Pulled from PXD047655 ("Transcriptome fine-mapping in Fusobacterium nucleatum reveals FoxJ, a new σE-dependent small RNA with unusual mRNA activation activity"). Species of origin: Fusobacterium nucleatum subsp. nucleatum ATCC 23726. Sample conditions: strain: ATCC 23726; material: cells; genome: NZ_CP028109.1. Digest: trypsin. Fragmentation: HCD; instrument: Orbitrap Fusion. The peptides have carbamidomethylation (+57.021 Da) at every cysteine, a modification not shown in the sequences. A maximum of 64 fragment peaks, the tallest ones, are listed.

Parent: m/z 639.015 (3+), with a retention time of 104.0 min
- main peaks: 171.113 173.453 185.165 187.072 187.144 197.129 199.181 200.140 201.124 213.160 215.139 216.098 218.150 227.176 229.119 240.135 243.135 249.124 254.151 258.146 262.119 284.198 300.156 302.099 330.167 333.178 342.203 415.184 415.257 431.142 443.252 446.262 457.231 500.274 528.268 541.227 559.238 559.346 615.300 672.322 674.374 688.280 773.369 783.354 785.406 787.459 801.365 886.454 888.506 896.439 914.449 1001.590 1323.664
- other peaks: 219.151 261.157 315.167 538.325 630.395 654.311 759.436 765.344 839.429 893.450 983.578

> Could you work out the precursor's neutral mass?
1914.023 Da, the result of (m/z minus 1.00728) times 3.

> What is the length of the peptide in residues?
17 residues long.

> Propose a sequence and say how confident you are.
IEKEDGEILTLDILDAK
Reliability: 99%

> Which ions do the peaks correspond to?
888.506	y8
674.374	y6
801.365	b7
218.150	y2
787.459	y7
914.449	b8
333.178	y3
672.322	b6
215.139	a2
446.262	y4
559.346	y5
330.167	int. TLD
229.119	int. LD
201.124	y2-NH3
1001.590	y9
342.203	int. LDI
443.252	int. LTLD
783.354	b7-H2O
243.135	b2
415.184	int. DGEI
199.181	int. IL-CO
886.454	a8
457.231	int. DILD
302.099	int. EDG
500.274	b4
227.176	int. IL
896.439	b8-H2O
240.135	int. EK-H2O
200.140	y2-H2O
615.300	b5
431.142	int. EDGE
773.369	a7
258.146	int. EK
300.156	int. GEI
187.072	int. GE
654.311	b6-H2O
983.578	y9-H2O
315.167	y3-H2O

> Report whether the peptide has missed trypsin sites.
Missed after K3; count 1.

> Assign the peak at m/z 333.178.
m/z 333.178 is assigned as y3, that is, the last 3 residues (DAK), charge 1+.

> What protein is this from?
Transcriptional regulator, MarR family (HMPREF0397_0330, D5RAU5), residues 201 to 217.

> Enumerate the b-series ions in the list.
b2, b4, b5, b6, b7 and b8.